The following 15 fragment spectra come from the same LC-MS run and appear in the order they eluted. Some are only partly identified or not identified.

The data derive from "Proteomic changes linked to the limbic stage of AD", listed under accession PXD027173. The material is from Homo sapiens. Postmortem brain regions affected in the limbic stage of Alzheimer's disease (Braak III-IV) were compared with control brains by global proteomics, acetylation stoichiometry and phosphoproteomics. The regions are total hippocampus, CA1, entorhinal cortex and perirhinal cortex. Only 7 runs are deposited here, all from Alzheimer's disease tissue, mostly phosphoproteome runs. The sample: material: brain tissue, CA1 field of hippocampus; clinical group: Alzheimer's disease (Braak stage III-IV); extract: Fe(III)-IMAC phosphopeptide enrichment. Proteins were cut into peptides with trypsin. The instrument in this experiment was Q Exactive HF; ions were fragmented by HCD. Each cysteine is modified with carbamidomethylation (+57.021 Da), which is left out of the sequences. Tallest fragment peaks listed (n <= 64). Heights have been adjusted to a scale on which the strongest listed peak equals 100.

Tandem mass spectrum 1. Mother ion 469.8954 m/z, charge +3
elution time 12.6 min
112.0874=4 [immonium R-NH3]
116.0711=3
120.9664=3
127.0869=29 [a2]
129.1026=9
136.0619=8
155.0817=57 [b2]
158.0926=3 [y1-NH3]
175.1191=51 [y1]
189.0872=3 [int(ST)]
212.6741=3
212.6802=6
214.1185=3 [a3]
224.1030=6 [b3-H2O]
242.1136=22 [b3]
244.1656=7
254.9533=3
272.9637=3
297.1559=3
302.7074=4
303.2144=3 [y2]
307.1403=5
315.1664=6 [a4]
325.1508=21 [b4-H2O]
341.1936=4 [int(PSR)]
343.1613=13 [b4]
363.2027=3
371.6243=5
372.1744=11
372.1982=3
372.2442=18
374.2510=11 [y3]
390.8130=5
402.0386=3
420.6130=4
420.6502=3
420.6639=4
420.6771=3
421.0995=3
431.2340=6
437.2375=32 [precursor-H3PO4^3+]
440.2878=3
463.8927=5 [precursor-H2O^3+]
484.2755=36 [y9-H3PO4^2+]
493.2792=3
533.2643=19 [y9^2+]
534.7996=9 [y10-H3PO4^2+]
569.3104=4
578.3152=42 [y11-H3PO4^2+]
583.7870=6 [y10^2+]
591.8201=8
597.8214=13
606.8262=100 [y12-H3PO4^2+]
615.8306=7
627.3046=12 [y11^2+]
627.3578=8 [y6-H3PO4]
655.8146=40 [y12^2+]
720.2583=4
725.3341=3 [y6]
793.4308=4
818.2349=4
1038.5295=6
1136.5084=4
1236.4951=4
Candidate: PGSTPSRPSS(+79.97)AKR
Assignment confidence: 0.55
Runners-up: PGSTPSRPS(+79.97)SAKR 0.40
From protein: Microtubule-associated protein RP/EB family member 2 (MAPRE2, Q15555)
Observed mass: 1406.664 Da

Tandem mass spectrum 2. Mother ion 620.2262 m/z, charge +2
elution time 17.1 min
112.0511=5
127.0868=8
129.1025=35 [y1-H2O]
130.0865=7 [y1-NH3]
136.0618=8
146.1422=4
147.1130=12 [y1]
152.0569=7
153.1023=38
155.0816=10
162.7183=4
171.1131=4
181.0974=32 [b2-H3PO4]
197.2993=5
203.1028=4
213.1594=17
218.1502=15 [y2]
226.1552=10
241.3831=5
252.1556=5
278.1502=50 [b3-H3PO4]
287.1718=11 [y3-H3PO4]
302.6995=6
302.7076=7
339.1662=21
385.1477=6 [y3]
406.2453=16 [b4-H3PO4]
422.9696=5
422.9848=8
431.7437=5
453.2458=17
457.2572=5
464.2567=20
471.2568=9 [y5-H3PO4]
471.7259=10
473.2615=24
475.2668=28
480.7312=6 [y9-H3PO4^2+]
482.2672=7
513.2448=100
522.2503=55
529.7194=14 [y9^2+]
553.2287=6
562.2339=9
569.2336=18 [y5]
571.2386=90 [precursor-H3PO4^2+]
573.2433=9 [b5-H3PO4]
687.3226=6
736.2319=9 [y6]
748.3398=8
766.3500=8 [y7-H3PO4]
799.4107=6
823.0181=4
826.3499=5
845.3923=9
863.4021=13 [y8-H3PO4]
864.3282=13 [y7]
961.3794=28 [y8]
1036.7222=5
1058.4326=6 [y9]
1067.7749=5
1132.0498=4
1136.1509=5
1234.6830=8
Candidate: T(+79.97)PPKS(+79.97)PSS(+79.97)AK
Assignment confidence: 0.95
Runners-up: -
Bonds covered: 8 of 9
From protein: Microtubule-associated protein tau (MAPT, P10636)
Observed mass: 1238.438 Da

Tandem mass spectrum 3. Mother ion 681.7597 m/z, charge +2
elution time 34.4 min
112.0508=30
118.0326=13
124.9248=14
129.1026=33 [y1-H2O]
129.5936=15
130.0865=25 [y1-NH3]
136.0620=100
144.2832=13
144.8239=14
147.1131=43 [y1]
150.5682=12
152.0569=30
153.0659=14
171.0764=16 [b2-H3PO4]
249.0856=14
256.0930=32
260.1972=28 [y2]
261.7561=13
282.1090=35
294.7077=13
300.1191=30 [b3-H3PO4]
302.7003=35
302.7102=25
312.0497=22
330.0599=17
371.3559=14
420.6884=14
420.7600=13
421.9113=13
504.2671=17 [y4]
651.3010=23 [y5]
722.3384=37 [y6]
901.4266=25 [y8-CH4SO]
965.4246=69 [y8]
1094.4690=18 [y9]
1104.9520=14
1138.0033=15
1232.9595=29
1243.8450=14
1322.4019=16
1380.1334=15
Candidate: S(+79.97)TEDQAM(+15.99)EDIK
Assignment confidence: 0.85
Runners-up: ST(+79.97)EDQAM(+15.99)EDIK 0.15
Bonds covered: 7 of 10
From protein: Alpha-S1-casein (CSN1S1, P02662)
Observed mass: 1361.505 Da

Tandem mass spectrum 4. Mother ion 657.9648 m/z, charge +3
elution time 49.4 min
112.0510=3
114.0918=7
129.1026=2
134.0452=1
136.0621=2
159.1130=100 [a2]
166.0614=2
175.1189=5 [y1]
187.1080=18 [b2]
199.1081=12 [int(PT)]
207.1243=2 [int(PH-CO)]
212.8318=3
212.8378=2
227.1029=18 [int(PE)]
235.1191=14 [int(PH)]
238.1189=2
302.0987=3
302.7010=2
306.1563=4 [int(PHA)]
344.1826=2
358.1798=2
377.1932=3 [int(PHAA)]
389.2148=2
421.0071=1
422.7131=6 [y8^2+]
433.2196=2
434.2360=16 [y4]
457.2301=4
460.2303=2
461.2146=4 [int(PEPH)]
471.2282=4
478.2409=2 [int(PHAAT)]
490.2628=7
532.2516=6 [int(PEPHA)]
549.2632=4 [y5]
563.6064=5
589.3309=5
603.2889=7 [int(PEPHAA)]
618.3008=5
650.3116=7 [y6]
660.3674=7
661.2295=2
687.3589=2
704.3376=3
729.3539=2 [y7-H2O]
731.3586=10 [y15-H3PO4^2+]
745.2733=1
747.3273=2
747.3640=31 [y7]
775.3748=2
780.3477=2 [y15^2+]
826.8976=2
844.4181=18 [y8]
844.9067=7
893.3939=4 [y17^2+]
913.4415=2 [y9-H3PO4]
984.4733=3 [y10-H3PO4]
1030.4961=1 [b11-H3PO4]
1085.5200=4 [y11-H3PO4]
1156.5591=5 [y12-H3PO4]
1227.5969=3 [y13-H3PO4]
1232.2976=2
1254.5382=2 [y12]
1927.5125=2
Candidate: SVPEPHAATAS(+79.97)PPTDGTTR
Assignment confidence: 0.98
Runners-up: -
Bonds covered: 9 of 18
From protein: Microtubule-associated protein 1A (MAP1A, P78559)
Observed mass: 1970.873 Da

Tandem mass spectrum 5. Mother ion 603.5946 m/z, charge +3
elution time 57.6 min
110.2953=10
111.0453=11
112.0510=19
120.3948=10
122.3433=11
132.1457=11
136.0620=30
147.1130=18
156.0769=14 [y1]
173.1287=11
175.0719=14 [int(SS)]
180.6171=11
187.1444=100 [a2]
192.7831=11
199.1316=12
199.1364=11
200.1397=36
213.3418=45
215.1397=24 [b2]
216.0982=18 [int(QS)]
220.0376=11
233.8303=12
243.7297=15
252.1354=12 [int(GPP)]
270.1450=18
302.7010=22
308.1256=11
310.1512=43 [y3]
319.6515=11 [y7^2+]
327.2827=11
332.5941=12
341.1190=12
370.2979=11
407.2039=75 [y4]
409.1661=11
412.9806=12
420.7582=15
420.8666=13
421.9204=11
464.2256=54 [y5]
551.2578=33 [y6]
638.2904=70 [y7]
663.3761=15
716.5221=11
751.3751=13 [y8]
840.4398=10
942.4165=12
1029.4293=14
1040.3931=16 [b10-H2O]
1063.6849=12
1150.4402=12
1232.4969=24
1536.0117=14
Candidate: TLS(+79.97)QSSESGTLSSGPPGH
Assignment confidence: 0.30
Runners-up: TLSQS(+79.97)SESGTLSSGPPGH 0.20; TLSQSS(+79.97)ESGTLSSGPPGH 0.20; TLSQSSES(+79.97)GTLSSGPPGH 0.15
From protein: Protein NDRG2 (NDRG2, Q9UN36)
Observed mass: 1807.762 Da

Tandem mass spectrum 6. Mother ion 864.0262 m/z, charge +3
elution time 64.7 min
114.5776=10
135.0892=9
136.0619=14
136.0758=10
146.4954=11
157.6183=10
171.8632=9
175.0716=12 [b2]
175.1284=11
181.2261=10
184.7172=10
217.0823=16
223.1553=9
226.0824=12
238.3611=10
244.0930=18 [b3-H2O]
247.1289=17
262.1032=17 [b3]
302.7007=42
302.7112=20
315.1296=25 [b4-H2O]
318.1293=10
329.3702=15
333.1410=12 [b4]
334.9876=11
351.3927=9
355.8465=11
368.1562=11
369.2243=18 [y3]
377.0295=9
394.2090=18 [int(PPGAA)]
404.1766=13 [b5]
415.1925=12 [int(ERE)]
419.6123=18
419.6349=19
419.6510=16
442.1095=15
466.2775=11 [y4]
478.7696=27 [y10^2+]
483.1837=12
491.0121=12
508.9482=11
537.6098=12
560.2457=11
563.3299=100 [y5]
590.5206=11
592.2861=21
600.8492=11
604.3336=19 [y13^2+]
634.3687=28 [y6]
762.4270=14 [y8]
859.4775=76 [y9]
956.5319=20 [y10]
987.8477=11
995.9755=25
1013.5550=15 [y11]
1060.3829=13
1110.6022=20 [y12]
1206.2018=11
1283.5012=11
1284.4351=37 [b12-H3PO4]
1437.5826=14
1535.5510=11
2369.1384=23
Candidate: SSSAAS(+79.97)S(+79.97)DDEREPPGPPGAAPPPPR with an M+1 precursor
Assignment confidence: 0.99
Runners-up: -
Bonds covered: 14 of 24
From protein: PiggyBac transposable element-derived protein 5 (PGBD5, Q8N414)
Observed mass: 2589.057 Da (M+1 peak)

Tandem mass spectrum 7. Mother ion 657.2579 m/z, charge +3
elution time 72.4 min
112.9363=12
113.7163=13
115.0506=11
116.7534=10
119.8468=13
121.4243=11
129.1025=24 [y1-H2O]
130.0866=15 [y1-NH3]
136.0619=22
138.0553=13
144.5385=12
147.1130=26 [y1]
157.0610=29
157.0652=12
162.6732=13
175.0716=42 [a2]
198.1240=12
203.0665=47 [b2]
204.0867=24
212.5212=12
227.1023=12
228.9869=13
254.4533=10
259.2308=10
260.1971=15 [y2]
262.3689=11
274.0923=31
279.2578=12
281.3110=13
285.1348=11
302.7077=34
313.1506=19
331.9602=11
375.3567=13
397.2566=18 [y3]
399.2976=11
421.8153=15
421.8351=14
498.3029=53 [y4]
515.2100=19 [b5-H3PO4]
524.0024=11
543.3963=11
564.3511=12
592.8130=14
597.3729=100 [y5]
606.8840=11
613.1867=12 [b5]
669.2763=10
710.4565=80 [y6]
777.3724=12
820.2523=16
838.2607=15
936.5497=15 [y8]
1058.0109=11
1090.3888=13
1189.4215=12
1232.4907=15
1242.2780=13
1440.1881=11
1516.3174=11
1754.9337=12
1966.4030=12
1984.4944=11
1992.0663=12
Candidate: SDDS(+79.97)KSS(+79.97)S(+79.97)PELVTHLK
Assignment confidence: 0.40
Runners-up: SDDS(+79.97)KS(+79.97)SS(+79.97)PELVTHLK 0.40; SDDS(+79.97)KS(+79.97)S(+79.97)SPELVTHLK 0.10; SDDSKS(+79.97)S(+79.97)S(+79.97)PELVTHLK 0.05
From protein: Rho GTPase-activating protein 1 (ARHGAP1, Q07960)
Observed mass: 1968.752 Da

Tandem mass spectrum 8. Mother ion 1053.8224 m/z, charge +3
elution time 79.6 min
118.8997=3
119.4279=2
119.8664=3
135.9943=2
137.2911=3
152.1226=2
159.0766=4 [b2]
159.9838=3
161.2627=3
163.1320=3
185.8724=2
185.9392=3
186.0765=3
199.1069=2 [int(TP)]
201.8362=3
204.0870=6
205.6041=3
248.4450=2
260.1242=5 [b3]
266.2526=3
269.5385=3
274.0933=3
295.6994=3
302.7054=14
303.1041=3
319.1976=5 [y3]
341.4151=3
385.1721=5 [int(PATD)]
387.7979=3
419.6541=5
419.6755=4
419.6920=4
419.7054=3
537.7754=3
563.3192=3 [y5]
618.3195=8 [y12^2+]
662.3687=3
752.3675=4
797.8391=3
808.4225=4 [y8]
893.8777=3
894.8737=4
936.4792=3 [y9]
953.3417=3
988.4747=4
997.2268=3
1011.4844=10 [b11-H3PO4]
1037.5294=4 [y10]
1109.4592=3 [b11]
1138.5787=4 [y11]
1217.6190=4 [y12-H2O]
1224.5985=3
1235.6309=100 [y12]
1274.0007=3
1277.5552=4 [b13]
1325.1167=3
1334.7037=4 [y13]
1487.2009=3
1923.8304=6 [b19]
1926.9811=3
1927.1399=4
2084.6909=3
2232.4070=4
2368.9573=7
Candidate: SATPATDGRAT(+79.97)PATEESTVPTTQSSAMLATK with an M+1 precursor
Assignment confidence: 0.60
Runners-up: SATPAT(+79.97)DGRATPATEESTVPTTQSSAMLATK with an M+1 precursor 0.25
From protein: CaM kinase-like vesicle-associated protein (CAMKV, Q8NCB2)
Observed mass: 3158.445 Da (M+1 peak)

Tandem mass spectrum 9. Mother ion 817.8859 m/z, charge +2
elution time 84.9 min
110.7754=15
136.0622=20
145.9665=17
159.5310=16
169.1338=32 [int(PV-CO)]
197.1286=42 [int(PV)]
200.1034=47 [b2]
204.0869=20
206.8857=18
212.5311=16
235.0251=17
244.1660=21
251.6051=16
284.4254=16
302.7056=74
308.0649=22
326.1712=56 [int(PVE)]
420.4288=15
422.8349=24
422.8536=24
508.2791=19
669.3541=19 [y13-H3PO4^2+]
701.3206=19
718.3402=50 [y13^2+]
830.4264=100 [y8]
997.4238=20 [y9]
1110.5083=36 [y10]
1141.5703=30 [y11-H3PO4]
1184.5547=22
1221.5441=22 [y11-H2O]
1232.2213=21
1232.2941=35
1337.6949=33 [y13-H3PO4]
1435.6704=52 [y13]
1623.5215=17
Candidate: AQPVEIS(+79.97)PPDSSLSK
Assignment confidence: 0.90
Runners-up: -
Bonds covered: 4 of 14
From protein: Rho GTPase-activating protein 21 (ARHGAP21, Q5T5U3)
Observed mass: 1633.757 Da

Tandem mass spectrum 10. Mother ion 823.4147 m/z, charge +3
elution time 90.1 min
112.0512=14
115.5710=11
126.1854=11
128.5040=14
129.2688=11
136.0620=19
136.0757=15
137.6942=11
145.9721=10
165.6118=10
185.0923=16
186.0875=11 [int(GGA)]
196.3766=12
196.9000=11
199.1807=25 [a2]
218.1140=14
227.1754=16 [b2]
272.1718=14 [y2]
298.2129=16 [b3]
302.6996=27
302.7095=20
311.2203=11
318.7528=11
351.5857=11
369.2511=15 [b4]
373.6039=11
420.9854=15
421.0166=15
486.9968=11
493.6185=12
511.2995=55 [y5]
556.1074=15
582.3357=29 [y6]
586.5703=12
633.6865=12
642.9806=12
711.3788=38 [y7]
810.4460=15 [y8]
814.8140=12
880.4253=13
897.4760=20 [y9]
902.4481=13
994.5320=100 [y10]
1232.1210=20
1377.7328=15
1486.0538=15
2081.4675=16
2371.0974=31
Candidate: ILAAQGQLS(+79.97)AQGGAQPSVEAPAAPR
Assignment confidence: 0.90
Runners-up: -
Bonds covered: 10 of 24
From protein: Mitochondrial glutamate carrier 1 (SLC25A22, Q9H936)
Observed mass: 2467.222 Da

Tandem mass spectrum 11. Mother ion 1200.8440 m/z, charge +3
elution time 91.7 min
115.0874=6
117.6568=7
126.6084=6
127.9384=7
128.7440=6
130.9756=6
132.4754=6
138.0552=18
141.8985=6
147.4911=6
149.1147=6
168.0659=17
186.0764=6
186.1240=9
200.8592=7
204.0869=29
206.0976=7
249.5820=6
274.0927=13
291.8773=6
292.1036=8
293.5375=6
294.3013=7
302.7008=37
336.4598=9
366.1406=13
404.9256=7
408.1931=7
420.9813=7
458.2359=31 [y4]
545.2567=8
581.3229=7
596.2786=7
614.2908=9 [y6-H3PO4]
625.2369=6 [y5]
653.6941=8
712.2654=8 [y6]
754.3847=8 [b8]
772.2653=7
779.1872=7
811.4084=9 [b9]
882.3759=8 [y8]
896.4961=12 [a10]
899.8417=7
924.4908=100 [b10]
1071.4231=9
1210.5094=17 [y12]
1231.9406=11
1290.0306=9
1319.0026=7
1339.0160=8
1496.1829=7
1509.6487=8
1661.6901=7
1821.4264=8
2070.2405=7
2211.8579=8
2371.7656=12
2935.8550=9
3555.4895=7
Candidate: SAGRPDAVGLPGPGGSEDTASDVS(+79.97)EPSGSAVSS(+79.97)PGER with an M+1 precursor
Assignment confidence: 0.25
Runners-up: SAGRPDAVGLPGPGGSEDTAS(+79.97)DVSEPSGSAVSS(+79.97)PGER with an M+1 precursor 0.10; SAGRPDAVGLPGPGGS(+79.97)EDTASDVSEPSGSAVSS(+79.97)PGER with an M+1 precursor 0.10; SAGRPDAVGLPGPGGSEDT(+79.97)ASDVSEPSGSAVSS(+79.97)PGER with an M+1 precursor 0.05
Observed mass: 3599.510 Da (M+1 peak)

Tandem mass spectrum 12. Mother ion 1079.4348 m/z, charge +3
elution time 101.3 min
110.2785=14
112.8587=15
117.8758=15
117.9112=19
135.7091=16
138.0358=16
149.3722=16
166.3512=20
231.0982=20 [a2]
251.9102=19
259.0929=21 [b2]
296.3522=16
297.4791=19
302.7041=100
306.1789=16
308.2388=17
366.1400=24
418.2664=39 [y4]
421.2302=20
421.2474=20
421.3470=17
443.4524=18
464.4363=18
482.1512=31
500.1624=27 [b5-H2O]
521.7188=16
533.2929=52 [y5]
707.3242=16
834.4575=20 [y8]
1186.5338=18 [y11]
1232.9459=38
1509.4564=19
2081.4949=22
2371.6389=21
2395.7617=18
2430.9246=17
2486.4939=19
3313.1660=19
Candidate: EEDGSFDYS(+79.97)DEDNKPLQGS(+79.97)QTSLDGTIK with an M+1 precursor
Assignment confidence: 0.25
Runners-up: EEDGS(+79.97)FDYSDEDNKPLQGS(+79.97)QTSLDGTIK with an M+1 precursor 0.20; EEDGSFDY(+79.97)SDEDNKPLQGS(+79.97)QTSLDGTIK with an M+1 precursor 0.10
Observed mass: 3235.283 Da (M+1 peak)

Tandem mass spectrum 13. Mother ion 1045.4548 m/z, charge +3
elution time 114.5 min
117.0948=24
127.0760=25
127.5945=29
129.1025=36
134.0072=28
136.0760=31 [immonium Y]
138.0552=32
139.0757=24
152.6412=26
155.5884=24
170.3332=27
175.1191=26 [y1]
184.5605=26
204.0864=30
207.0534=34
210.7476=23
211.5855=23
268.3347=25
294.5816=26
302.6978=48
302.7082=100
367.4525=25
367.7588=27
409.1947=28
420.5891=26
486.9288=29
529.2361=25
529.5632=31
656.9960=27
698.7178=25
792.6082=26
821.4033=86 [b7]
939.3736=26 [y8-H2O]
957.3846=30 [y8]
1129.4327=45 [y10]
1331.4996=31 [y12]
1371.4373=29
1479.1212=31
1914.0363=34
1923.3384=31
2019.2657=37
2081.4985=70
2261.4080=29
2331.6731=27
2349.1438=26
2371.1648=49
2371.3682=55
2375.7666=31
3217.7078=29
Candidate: KYSDVEVPASVTGYSFASDGDSGTCS(+79.97)PLR with an M+2 precursor
Assignment confidence: 0.55
Runners-up: -
Observed mass: 3133.343 Da (M+2 peak)

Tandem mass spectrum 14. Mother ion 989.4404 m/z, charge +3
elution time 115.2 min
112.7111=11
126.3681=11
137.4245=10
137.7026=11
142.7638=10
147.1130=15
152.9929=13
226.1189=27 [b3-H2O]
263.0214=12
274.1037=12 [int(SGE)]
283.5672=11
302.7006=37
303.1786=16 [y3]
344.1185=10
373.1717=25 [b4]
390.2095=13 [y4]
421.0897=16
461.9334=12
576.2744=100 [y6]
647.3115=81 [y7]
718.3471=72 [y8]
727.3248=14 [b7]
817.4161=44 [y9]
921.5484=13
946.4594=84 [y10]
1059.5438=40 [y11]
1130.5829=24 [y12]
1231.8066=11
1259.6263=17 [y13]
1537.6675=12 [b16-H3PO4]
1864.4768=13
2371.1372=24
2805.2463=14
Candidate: VSGEPQQ(+0.98)S(+79.97)GDGSLSPQAEAIEVAAGESAGR with an M+1 precursor
Assignment confidence: 0.40
Runners-up: VSGEPQ(+0.98)QS(+79.97)GDGSLSPQAEAIEVAAGESAGR with an M+1 precursor 0.35; VSGEPQQS(+79.97)GDGSLSPQ(+0.98)AEAIEVAAGESAGR with an M+1 precursor 0.05
From protein: Chloride intracellular channel protein 6 (CLIC6, Q96NY7)
Observed mass: 2965.299 Da (M+1 peak)

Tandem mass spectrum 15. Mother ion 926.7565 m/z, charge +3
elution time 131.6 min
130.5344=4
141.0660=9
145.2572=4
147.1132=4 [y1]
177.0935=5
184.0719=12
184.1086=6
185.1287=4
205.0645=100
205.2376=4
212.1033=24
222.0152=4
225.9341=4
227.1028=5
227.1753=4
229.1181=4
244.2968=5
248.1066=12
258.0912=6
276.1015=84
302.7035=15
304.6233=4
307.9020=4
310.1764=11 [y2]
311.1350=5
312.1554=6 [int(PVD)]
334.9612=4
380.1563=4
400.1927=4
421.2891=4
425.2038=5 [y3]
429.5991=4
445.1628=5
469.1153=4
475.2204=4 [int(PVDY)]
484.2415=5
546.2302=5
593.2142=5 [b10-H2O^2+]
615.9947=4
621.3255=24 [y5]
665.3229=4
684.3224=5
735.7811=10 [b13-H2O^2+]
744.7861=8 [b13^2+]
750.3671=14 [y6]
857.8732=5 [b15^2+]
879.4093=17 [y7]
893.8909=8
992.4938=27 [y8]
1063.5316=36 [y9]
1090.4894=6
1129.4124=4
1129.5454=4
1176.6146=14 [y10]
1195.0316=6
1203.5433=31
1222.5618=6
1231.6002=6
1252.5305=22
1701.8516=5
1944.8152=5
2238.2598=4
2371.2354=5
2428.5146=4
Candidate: EHSS(+79.97)EHVTESVADLLALEEPVDYK with an M+1 precursor
Assignment confidence: 0.30
Runners-up: EHS(+79.97)SEHVTESVADLLALEEPVDYK with an M+1 precursor 0.30; EHSSEHVTES(+79.97)VADLLALEEPVDYK with an M+1 precursor 0.20; EHSSEHVT(+79.97)ESVADLLALEEPVDYK with an M+1 precursor 0.10
From protein: Sodium-dependent neutral amino acid transporter SLC6A17 (SLC6A17, Q9H1V8)
Observed mass: 2777.248 Da (M+1 peak)